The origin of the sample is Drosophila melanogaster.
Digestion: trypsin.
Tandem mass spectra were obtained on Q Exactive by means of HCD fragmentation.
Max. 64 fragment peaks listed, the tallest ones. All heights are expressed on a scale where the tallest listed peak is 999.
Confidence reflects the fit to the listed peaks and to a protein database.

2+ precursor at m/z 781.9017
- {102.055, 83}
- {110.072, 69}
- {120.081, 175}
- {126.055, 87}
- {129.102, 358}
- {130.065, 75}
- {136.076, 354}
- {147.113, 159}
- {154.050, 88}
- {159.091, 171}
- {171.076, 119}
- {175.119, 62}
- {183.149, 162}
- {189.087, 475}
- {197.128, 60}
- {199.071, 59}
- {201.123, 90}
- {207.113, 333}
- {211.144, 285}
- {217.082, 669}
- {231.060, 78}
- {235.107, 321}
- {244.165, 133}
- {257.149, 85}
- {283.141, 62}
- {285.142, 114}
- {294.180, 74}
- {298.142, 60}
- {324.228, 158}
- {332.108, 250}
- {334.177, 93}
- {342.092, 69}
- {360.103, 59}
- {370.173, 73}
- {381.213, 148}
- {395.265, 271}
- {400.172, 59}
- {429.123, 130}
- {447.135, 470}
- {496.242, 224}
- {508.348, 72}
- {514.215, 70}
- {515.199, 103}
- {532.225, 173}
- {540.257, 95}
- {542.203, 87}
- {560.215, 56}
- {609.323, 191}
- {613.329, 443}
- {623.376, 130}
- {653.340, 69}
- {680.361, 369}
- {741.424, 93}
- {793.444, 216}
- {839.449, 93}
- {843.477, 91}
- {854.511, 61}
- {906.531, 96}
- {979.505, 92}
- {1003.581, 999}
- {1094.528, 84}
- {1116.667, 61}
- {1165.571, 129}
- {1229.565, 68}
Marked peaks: 1003.581 (y9+), 217.082 (b2+), 189.087 (a2+), 447.135 (b4+), 680.361 (y6+), 129.102 (y1-H2O+), 207.113 (SF-CO internal), 235.107 (SF internal), 211.144 (LP internal), 395.265 (PLIA internal), 332.108 (b3+), 496.242 (y4+), 793.444 (y7+), 609.323 (y5+), 120.081 (immonium F), 532.225 (a5+), 183.149 (LP-CO internal), 147.113 (y1+), 324.228 (LPL internal), 381.213 (y3+), 623.376 (PLIAID internal), 429.123 (b4-H2O+), 906.531 (y8+), 542.203 (b5-H2O+), 102.055 (immonium E), 231.060 (DD internal), 294.180 (y2+), 508.348 (PLIAI internal), 342.092 (EDD-H2O internal), 1116.667 (y10+), 199.071 (b2-H2O+), 360.103 (EDD internal), 560.215 (b5+)
Best match: SEDDLPLIAIDSFK
Assignment confidence: secure, 99%
Other candidates: -
Chemical formula: C70H111N15O25
Theoretical neutral mass: 1561.7876 Da
Precursor mass error: +0.8 ppm
Cleavages seen: 12 of 13
From protein: Endoplasmic reticulum protein 44, isoform A (ERp44, Q95TL8)
Protein positions: 321-334
Taxon: Drosophila melanogaster